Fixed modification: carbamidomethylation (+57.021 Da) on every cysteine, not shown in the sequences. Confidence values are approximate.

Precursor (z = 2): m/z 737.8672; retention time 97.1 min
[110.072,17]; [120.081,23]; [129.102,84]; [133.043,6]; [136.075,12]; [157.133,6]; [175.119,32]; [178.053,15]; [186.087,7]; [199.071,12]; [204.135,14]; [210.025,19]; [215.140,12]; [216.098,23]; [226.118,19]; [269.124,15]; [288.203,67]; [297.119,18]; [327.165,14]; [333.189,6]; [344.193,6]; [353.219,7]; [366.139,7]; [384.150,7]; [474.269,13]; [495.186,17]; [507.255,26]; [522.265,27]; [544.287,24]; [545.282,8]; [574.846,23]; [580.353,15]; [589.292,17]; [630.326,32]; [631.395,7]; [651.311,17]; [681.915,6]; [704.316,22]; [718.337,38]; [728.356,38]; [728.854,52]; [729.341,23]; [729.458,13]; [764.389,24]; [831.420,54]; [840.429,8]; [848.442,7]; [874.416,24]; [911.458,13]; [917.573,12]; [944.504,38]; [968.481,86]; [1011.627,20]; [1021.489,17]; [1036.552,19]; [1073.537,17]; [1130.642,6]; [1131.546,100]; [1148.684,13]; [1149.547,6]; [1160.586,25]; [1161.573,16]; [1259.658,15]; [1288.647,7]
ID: TNKYGFLESPYR [99%]
Modified residues: none | Chemical formula: C68H99N17O20 | Precursor mass error: -3.6 ppm | Protein: DNA-directed RNA polymerase subunit beta (rpoB, Q51561) | Position in protein: 586-597 | Protein's organism: Pseudomonas aeruginosa | Measured neutral mass: 1473.720 Da | Order not fixed by the main ion series: T1-N2, S9-Y11
Fragment matches:
| m/z | ion |
|---|---|
| 120.081 | imm(F) |
| 136.075 | imm(Y) |
| 175.119 | y1 |
| 199.071 | b2-NH3 |
| 216.098 | b2 |
| 327.165 | b3-NH3 |
| 344.193 | b3 |
| 507.255 | b4 |
| 522.265 | y4 |
| 630.326 | y10++ |
| 651.311 | y5 |
| 728.854 | parent-H2O++ |
| 764.389 | y6 |
| 911.458 | y7 |
| 968.481 | y8 |
| 1131.546 | y9 |
| 1259.658 | y10 |

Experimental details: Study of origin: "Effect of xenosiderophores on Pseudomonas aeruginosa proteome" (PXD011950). The sample was obtained from Pseudomonas aeruginosa PAO1. Recorded for this sample: strain: PAO1; material: cell lysate; medium: iron-starvation medium. Digested with trypsin. For these measurements the instrument was Q Exactive.